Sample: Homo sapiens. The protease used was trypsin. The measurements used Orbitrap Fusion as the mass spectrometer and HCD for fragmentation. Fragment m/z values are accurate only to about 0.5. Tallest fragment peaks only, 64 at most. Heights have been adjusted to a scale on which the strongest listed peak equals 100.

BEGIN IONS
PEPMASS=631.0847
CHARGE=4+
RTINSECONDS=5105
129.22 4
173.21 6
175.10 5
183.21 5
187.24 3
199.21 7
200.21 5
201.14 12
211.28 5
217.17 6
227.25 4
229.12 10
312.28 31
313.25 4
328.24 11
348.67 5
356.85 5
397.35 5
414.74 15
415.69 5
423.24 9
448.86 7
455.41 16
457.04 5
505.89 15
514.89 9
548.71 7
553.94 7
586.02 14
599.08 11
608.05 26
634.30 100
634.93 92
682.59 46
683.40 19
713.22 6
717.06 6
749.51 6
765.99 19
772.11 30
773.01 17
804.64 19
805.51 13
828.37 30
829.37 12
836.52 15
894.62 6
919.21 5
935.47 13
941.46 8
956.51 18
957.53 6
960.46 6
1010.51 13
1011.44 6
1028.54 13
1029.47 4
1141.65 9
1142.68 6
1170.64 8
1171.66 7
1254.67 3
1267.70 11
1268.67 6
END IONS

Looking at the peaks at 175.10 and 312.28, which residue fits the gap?
A gap of 137.18 fits histidine (H), residue mass 137.06.

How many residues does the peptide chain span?
Peptide length = 22 residues.

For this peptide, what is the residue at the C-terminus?
Arginine, written R.

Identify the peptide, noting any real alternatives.
AQRNNEDISIIPPLFTVSVDHR, 0.99

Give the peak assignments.
175.10 → y1 +R
312.28 → y2 +H
356.85 → y6++
960.46 → y8 +FT
1170.64 → y10 +PL
586.02 → y10++
1267.70 → y11 +P
634.30 → y11++
423.24 → y11+++
713.22 → b6
828.37 → b7 +D
414.74 → b7++
941.46 → b8 +I
1028.54 → b9 +S
514.89 → b9++
1141.65 → b10 +I
1254.67 → b11 +I
183.21 → b2-NH3
1010.51 → b9-H2O
328.24 → a3
829.37 → b7 iso1
1029.47 → b9 iso1
1142.68 → b10 iso1
1171.66 → y10 iso1
1268.67 → y11 iso1

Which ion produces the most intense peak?
Peak m/z 634.30 -> y11++: the last 11 residues (PPLFTVSVDHR), charge 2+.